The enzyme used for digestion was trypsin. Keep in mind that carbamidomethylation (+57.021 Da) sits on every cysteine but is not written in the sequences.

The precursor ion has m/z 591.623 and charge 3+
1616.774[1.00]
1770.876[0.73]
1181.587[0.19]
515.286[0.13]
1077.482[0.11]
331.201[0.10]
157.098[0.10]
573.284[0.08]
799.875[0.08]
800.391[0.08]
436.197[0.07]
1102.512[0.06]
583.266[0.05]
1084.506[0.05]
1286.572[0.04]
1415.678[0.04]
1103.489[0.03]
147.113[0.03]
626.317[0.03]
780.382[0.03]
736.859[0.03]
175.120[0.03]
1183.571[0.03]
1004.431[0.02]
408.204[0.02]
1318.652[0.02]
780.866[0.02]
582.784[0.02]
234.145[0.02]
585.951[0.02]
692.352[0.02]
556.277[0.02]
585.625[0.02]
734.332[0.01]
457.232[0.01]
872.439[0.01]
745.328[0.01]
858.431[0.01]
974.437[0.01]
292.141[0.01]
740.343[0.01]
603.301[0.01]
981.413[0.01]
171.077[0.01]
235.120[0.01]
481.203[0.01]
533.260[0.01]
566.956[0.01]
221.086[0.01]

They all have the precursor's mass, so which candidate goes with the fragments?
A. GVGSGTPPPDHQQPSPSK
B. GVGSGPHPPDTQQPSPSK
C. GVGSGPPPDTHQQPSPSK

(B)
Ion types: b and y; matched: 11 for A, 13 for B and 11 for C.

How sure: 99%
Ions assigned: y16 = 1616.774, y11 = 1181.587, y5 = 515.286, y3 = 331.201, b2 = 157.098, y16-H2O++ = 799.875, y16-NH3++ = 800.391, y13 = 1415.678, y1 = 147.113, y6-NH3 = 626.317, y15++ = 780.382, y14++ = 736.859, y12 = 1318.652, y11-NH3++ = 582.784, y2 = 234.145, prec-NH3+++ = 585.951, prec-H2O+++ = 585.625, y8 = 872.439, y17++ = 858.431, internal GPH = 292.141, internal PH = 235.120